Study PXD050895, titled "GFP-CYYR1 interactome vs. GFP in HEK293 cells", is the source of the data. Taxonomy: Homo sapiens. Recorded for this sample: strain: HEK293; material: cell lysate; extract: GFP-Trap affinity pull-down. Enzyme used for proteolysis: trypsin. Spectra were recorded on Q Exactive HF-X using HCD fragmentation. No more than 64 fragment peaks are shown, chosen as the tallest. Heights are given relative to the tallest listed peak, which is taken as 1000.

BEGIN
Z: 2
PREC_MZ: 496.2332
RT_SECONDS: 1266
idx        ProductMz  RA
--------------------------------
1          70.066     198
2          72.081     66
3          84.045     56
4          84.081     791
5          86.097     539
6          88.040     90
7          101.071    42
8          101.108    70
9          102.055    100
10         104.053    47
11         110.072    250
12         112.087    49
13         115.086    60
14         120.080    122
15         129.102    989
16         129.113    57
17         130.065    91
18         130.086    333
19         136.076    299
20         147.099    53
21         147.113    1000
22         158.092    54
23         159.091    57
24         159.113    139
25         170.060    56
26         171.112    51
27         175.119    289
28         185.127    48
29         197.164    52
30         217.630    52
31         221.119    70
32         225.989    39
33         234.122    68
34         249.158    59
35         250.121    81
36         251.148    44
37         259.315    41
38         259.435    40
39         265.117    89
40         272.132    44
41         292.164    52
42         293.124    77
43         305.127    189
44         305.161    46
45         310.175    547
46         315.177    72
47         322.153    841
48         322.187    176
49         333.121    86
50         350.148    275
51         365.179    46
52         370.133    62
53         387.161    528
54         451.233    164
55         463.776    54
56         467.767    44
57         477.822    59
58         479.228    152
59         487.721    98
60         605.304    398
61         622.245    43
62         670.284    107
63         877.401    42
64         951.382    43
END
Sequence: RDDPGEFR, 98%
Modified residues: none
Calculated monoisotopic mass: 990.4519 Da
Bonds covered: 5 of 7
Organism: Homo sapiens
Neutral mass: 990.452 Da
Stretches of unproven order: R1-D2, P4-G5
Marked peaks:
y(1): 175.12
y(2): 322.19
y(3): 451.23
y(5): 605.30
b(2): 272.13
b(3): 387.16
b(6): 670.28
y(1)-NH3: 158.09
y(2)-NH3: 305.16
b(3)-NH3: 370.13
a(1): 129.11
p-NH3 2+: 487.72
immonium P: 70.07
immonium E-H2O: 84.05
immonium D: 88.04
immonium E: 102.06
immonium R-NH3: 112.09
immonium F: 120.08